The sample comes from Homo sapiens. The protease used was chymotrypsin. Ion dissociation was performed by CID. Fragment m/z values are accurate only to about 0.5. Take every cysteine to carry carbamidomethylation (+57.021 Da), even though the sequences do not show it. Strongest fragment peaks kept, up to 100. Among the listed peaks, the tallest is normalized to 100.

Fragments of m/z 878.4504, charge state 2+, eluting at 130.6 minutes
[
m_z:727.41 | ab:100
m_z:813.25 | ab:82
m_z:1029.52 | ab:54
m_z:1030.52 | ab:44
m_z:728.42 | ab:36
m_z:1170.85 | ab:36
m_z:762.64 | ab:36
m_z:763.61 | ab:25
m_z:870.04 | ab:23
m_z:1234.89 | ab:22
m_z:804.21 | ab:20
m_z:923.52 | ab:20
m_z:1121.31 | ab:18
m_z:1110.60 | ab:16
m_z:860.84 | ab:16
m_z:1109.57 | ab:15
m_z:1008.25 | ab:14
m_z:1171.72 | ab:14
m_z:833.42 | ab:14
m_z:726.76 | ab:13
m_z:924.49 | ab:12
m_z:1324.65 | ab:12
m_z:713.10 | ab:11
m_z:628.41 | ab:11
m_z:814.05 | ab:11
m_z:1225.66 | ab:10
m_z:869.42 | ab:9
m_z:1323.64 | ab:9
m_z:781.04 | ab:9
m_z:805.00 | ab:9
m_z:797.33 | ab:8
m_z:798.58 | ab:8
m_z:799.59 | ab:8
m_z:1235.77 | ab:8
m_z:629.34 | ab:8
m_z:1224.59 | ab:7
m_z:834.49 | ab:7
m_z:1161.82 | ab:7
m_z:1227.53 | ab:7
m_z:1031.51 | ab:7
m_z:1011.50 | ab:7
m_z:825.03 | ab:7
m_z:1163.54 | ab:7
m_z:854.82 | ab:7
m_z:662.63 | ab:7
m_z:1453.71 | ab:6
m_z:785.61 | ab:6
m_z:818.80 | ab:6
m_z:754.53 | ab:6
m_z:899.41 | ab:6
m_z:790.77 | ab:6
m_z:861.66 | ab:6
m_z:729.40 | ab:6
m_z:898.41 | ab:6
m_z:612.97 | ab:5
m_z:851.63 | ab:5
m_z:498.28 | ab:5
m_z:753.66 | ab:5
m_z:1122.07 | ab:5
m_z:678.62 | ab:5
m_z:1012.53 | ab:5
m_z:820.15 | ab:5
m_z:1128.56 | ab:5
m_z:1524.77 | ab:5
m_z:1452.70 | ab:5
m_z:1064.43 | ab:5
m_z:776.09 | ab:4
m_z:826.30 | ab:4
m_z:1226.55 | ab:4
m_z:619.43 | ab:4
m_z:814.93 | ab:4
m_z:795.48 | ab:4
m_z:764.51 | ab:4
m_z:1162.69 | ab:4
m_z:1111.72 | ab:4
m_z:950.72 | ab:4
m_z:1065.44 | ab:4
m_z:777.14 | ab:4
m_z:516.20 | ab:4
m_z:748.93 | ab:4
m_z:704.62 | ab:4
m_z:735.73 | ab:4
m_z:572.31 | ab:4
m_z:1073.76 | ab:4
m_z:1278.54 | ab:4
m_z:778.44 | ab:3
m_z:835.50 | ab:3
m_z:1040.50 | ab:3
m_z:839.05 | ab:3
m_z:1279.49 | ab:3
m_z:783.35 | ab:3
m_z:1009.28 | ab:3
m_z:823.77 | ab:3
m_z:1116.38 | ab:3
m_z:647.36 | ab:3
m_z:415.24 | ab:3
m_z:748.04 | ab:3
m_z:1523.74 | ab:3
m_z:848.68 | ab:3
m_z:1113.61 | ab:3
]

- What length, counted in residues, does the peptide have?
  It has 15 residues.

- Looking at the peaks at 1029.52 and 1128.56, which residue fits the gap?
  Difference 99.04, in line with valine (V) (residue mass 99.07).

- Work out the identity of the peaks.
  y6 (647.36), y7 (833.42), y9 (1029.52), y10 (1128.56), b5 (628.41), b6 (727.41), b8 (923.52), b9 (1109.57), b10 (1224.59), b11 (1323.64), b12 (1452.70), b13 (1523.74), b13^2+ (762.64), b14^2+ (813.25), y4-18 (415.24), y9-18 (1011.50), y10-18 (1110.60), y11-18 (1225.66), parent-18^2+ (869.42), b6 13C (728.42), y7 13C (834.49), b8 13C (924.49), y9-18 13C (1012.53), y9 13C (1030.52), y10-18 13C (1111.72), y11-18 13C (1226.55)

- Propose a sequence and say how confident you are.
  NERLDVPVWDVEATL
Estimated confidence: near certain
Competing matches: none

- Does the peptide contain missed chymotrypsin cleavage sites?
  Yes; the enzyme missed 2, after L4 and W9.

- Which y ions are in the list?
  y6, y7, y9 and y10.

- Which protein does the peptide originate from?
  Sulfhydryl oxidase 1 (QSOX1, O00391), residues 514 to 528.